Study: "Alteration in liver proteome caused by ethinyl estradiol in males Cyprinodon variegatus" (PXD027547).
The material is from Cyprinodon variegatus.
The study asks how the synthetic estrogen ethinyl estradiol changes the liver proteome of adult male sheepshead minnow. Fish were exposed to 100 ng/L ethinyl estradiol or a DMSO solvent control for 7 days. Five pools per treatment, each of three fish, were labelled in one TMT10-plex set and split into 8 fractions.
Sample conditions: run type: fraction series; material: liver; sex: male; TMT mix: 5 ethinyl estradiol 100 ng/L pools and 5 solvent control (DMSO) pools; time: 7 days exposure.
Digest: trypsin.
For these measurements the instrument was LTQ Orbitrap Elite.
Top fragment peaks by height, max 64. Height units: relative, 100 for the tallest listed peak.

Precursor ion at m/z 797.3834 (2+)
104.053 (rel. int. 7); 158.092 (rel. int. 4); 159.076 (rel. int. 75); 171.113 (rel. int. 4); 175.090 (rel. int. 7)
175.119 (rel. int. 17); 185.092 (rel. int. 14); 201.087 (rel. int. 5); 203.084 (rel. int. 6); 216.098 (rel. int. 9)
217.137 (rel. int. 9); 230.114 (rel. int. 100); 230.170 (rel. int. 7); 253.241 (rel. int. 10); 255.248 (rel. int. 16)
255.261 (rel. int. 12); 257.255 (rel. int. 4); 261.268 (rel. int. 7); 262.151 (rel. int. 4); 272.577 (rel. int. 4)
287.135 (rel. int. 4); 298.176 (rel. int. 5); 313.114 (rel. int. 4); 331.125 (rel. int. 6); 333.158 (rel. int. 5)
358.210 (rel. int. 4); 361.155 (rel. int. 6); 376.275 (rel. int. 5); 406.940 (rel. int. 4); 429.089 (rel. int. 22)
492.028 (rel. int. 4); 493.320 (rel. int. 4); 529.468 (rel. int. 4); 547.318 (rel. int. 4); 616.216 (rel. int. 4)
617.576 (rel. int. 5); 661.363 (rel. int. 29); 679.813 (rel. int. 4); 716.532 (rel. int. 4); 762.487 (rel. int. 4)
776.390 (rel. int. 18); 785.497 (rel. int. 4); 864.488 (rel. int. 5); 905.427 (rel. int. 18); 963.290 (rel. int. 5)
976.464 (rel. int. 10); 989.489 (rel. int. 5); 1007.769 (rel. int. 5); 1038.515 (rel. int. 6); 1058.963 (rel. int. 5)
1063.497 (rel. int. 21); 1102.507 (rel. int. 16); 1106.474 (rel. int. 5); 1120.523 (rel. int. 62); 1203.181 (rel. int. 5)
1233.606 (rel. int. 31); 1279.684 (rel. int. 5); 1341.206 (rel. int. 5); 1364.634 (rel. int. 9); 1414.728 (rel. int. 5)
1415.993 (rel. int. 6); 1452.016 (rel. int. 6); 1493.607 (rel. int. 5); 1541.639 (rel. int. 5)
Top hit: SAAMLGSAEDNTALSR (0.99)
Mods: none | Molecular formula: C63H108N20O26S | Precursor mass error: +3.6 ppm | Backbone bonds with an ion: 12 of 15 | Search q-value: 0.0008 | Protein match: Sorting nexin-1 (A0A3Q2CTD2) | Protein positions: 567-582 | Precursor neutral mass: 1592.752 Da
Explained peaks:
| m/z | ion |
|---|---|
| 104.053 | Imm-M |
| 158.092 | y(1)-NH3+ |
| 159.076 | b(2)+ |
| 171.113 | int. LG |
| 175.090 | int. AM-CO |
| 175.119 | y(1)+ |
| 201.087 | int. AE |
| 203.084 | int. AM |
| 216.098 | int. NT |
| 230.114 | b(3)+ |
| 262.151 | y(2)+ |
| 287.135 | int. NTA |
| 313.114 | int. DNT-H2O |
| 331.125 | int. DNT |
| 333.158 | a(4)+ |
| 358.210 | y(3)-NH3+ |
| 361.155 | b(4)+ |
| 547.318 | y(5)+ |
| 661.363 | y(6)+ |
| 776.390 | y(7)+ |
| 905.427 | y(8)+ |
| 976.464 | y(9)+ |
| 1063.497 | y(10)+ |
| 1102.507 | y(11)-H2O+ |
| 1120.523 | y(11)+ |
| 1233.606 | y(12)+ |